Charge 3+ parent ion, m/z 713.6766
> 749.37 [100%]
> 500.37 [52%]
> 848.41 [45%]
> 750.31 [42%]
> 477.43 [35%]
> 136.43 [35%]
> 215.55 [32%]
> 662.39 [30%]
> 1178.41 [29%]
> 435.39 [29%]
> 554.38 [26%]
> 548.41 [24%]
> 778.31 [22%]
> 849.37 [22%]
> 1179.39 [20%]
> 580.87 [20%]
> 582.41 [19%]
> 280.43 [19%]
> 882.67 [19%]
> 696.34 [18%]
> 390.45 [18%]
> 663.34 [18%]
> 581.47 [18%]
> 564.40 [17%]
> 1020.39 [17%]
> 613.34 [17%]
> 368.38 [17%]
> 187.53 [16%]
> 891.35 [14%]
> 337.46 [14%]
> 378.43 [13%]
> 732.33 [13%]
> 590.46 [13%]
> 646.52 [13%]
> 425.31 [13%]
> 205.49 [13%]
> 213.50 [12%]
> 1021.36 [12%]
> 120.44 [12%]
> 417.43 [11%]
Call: DYRPMDLETGLVSNASGSAR
How sure: high
Mods: none; Elemental formula: C88H143N27O33S; Theoretical neutral mass: 2138.0062 Da; Matched intensity: 58%; Cleavages seen: 11 of 19; Species: Drosophila melanogaster; Measured neutral mass: 2138.008 Da; Order not shown by the fragments: D1-R3, P4-D6, T9-G10, G17-R20
Interpreted peaks: 136.43 imm(Y); 390.45 y4; 435.39 b3; 477.43 y5; 548.41 y6; 580.87 b10-H2O^2; 646.52 b11^2; 662.39 y7; 732.33 y8-NH3; 749.37 y8; 750.31 y8+i; 778.31 b6; 848.41 y9; 849.37 y9+i; 891.35 b7; 1020.39 b8; 1021.36 b8+i; 1178.41 b10; 1179.39 b10+i

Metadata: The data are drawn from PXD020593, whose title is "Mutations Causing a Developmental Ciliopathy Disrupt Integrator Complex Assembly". Organisms in this study: Drosophila melanogaster and Homo sapiens. Experimental condition: strain: S2. Proteins were cut into peptides with trypsin. Instrument | Orbitrap Fusion. MS2 resolution: low (0.5 m/z tolerance).